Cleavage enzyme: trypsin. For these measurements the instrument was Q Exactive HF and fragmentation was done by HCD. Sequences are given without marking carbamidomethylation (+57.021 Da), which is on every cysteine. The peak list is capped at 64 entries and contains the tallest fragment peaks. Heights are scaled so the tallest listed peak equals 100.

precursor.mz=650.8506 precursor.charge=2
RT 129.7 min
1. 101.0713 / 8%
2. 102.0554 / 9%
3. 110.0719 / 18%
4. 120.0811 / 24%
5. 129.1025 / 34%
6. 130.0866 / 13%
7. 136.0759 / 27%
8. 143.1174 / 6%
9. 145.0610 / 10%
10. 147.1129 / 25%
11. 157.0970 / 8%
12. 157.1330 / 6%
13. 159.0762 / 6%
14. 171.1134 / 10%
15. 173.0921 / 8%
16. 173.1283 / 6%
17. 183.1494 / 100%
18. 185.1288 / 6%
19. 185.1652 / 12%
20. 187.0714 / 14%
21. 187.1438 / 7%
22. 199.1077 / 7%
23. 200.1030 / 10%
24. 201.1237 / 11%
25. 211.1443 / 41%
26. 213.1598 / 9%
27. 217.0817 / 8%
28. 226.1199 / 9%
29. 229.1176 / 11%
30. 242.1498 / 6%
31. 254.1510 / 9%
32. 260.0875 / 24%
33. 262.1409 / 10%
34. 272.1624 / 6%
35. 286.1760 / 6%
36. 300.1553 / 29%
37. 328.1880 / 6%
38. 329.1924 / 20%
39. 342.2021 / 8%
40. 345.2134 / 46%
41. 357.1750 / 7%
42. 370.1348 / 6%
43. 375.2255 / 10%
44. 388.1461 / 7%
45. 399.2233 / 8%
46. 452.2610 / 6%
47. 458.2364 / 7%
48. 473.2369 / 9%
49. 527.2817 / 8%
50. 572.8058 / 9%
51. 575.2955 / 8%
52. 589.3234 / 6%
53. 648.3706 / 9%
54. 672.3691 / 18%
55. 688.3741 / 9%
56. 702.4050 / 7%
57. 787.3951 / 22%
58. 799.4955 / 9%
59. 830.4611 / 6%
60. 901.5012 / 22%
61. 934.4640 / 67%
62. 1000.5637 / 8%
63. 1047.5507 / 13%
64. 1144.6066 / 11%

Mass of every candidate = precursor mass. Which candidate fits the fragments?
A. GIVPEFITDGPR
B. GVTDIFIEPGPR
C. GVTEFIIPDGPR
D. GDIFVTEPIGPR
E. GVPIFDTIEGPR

GVPIFDTIEGPR (E). Matched b and y ions per candidate: 3 for A, 4 for B, 4 for C, 1 for D and 10 for E.

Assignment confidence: 0.99
Fragment ions: 329.1924 (y3), 458.2364 (y4), 672.3691 (y6), 787.3951 (y7), 934.4640 (y8), 1047.5507 (y9), 1144.6066 (y10), 572.8058 (y10++), 157.0970 (b2), 254.1510 (b3), 129.1025 (a2), 473.2369 (int(PIFD)), 102.0554 (immonium E), 120.0811 (immonium F)
Probable second peptide in the scan: ADIVAQIDVLDK (2+), giving 147.1129 (y1), 187.0714 (b2), 262.1409 (y2), 300.1553 (b3), 375.2255 (y3), 399.2233 (b4), 589.3234 (y5), 702.4050 (y6), 830.4611 (y7), 901.5012 (y8), 1000.5637 (y9)